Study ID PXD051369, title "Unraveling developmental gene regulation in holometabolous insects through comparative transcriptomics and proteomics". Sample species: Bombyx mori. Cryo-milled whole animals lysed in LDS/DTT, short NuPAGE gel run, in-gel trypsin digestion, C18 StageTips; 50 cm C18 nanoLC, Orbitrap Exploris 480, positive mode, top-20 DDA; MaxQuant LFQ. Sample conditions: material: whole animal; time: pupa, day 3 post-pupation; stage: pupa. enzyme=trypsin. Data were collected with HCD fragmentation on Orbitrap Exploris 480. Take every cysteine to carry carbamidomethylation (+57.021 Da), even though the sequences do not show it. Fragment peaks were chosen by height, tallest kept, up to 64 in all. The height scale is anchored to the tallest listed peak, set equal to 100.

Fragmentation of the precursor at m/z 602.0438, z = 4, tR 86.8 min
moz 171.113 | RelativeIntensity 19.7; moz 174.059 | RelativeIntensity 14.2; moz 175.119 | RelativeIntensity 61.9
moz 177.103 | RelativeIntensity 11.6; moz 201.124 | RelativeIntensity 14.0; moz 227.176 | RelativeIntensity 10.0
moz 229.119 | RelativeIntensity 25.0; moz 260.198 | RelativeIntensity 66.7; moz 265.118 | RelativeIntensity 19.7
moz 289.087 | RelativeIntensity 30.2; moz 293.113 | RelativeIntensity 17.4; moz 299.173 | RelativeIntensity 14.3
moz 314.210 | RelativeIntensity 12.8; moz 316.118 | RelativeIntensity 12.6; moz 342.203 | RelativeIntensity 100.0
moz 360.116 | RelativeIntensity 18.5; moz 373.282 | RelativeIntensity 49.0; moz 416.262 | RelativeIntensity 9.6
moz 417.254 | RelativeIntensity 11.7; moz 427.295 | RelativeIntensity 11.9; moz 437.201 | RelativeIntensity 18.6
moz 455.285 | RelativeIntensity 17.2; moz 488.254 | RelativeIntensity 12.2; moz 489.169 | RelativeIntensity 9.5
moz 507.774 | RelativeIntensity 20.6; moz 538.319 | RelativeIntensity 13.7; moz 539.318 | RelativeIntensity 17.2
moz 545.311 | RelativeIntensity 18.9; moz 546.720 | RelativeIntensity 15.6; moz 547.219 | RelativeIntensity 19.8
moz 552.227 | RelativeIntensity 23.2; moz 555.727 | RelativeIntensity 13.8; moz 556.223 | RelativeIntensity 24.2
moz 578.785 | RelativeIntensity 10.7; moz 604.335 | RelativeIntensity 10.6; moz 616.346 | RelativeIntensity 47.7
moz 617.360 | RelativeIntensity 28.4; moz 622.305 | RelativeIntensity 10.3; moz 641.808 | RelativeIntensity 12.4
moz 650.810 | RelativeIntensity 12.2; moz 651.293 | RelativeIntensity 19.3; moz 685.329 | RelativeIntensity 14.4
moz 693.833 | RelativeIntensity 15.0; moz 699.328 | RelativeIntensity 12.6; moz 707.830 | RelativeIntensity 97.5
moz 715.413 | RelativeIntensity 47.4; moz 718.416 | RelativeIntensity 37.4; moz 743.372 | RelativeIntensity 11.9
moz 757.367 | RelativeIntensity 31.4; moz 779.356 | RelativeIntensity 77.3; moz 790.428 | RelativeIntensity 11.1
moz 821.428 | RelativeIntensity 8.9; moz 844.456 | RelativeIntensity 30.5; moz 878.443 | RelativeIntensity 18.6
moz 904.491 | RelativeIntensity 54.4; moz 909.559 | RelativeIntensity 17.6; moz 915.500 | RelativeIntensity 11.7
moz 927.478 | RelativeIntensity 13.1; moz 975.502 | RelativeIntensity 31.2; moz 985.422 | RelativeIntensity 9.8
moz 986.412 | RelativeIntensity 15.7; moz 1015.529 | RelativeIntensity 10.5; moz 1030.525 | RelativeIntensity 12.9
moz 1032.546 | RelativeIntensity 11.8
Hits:
  IFREPFHDNSGNVIGAVDMMR 0.99
Molecular formula: C104H161N31O31S2
Calculated mass: 2404.1416 Da
Precursor mass error: +1.9 ppm
Protein: Serpin-31 (100272195, C0J8I0)
Taxon: Bombyx mori
Peaks accounted for: 175.119 (y1), 437.201 (y3), 552.227 (y4), 578.785 (b9++), 622.305 (b10++), 641.808 (b11-H2O++), 650.810 (b11++), 651.293 (y5), 699.328 (b12-NH3++), 707.830 (b12++), 757.367 (b13++), 779.356 (y7), 790.428 (b6), 927.478 (b7)